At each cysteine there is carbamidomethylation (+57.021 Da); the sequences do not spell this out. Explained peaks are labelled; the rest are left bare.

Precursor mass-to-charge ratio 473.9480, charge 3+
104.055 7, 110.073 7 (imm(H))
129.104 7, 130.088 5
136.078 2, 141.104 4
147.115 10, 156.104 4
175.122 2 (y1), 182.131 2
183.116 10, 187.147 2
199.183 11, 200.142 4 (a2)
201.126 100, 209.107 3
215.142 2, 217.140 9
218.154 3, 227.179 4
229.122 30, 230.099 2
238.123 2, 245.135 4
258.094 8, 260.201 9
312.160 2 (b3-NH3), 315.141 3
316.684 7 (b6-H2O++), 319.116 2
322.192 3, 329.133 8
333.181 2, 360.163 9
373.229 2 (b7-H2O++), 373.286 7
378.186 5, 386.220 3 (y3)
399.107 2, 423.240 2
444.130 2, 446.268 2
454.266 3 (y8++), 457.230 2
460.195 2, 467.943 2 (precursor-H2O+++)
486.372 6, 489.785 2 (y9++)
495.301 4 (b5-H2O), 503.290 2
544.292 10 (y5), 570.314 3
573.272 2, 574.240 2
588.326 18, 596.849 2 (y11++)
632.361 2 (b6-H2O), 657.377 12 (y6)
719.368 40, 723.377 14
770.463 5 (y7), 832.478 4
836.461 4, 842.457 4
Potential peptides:
1. QVTLAHIIASPNR - 99%
Modifications: none; Chemical formula: C62H106N20O18; Theoretical neutral mass: 1418.7994 Da; Share of listed intensity explained: 15%; Backbone bonds with an ion: 8 of 12; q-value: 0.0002; Precursor neutral mass: 1418.822 Da

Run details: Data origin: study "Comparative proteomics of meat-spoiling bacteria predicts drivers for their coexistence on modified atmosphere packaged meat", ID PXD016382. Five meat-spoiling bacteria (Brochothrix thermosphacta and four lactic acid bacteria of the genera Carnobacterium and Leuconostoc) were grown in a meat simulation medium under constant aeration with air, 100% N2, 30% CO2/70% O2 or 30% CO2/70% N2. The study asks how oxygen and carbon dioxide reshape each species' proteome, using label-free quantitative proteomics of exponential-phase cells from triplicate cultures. Experimental condition: material: bacterial cells; medium: meat simulation medium; time: exponential growth phase. For digestion, trypsin was used. Instrument and fragmentation method: Q Exactive HF-X, HCD.